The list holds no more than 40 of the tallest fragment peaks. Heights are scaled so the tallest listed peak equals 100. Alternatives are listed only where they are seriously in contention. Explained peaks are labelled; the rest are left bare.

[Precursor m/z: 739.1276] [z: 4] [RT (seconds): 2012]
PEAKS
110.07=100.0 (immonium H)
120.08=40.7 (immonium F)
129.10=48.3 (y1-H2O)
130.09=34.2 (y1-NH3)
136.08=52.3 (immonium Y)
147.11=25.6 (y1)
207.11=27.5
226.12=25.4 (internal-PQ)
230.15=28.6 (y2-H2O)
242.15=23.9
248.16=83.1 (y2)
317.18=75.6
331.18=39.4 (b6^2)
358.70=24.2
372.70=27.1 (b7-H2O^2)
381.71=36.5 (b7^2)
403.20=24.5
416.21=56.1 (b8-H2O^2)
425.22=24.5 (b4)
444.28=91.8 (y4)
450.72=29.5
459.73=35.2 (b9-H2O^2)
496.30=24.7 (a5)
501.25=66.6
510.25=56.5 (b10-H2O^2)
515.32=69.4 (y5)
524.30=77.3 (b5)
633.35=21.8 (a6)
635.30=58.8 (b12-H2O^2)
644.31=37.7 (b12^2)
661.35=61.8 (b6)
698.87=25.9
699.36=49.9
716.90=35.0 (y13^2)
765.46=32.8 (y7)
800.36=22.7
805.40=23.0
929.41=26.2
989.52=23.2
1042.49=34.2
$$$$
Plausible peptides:
1. NGRPVHTSSTYSFSPQNNTLHIAPVTK (probable)
Chemical formula: C129H201N39O41
Theoretical neutral mass: 2952.4842 Da
Precursor mass error: -1.0 ppm
Explained intensity: 72%
Stretches of unproven order: N1-P4, S8-S12, F13-S14, P15-L20, H21-I22, P24-V25

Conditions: Sample details: run type: standard. Fragmented using HCD. Source: synthetic peptides.